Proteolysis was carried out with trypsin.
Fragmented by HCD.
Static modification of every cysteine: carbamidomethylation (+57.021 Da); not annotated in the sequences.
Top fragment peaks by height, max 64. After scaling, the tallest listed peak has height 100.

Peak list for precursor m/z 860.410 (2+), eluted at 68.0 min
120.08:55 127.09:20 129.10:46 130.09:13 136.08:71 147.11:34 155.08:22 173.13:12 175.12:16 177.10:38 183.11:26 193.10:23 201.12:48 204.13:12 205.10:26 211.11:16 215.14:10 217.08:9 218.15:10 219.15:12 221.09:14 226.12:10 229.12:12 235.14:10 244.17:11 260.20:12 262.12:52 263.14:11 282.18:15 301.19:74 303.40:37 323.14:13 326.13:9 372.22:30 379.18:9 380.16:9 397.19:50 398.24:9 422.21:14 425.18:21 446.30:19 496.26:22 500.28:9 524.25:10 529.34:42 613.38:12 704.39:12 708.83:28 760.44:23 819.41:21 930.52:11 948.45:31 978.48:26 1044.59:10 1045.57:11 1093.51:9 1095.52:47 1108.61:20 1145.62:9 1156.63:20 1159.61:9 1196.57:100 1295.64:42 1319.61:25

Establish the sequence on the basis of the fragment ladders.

Given a precursor m/z of 860.410 and a charge of 2+, the neutral mass equals 1718.805 Da.

y series (read from the C-terminus; start 19.018, water plus a proton):
y1 147.11: +128.09 = K
y2 260.20: +113.09 = L/I
y4 446.30: +186.10 = a gap consistent with S + V
y6 704.39: +258.09 = tentatively E + E
y7 819.41: +115.02 = D
y8 948.45: +129.04 = E
y9 1095.52: +147.07 = F
y10 1196.57: +101.05 = T
y11 1295.64: +99.07 = V
Last y ion to MH+: 424.17 = unidentified residues

With a proton (1.007) as the starting point, the b ladder from the N-terminus reads:
b2 205.10: +204.09 = a gap consistent with F + G
b3 262.12: +57.02 = G
b4 425.18: +163.06 = Y
b5 524.25: +99.07 = V

These singly charged ions give only part of the sequence: {204.09}GYVTFED{258.09}{186.10}LK. Each L may be isoleucine.

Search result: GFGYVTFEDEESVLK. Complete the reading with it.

Gap 204.09 -> GF (204.090)
Gap 258.09 -> EE (258.085)
Gap 186.10 -> SV (186.100)
Total: 1718.804 Da calculated, 1718.805 Da from the precursor.

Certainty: high, 99%
Annotation: 1196.57 y10 | 136.08 immonium Y | 120.08 immonium F | 262.12 b3 | 397.19 a4 | 201.12 VT internal | 1095.52 y9 | 129.10 y1-H2O | 1295.64 y11 | 177.10 a2 | 147.11 y1 | 948.45 y8 | 183.11 VT-H2O internal | 205.10 b2 | 193.10 GY-CO internal | 425.18 b4 | 819.41 y7 | 446.30 y4 | 221.09 GY internal | 130.09 y1-NH3 | 173.13 VT-CO internal | 260.20 y2 | 704.39 y6 | 263.14 YV internal | 524.25 b5 | 235.14 YV-CO internal | 217.08 ES internal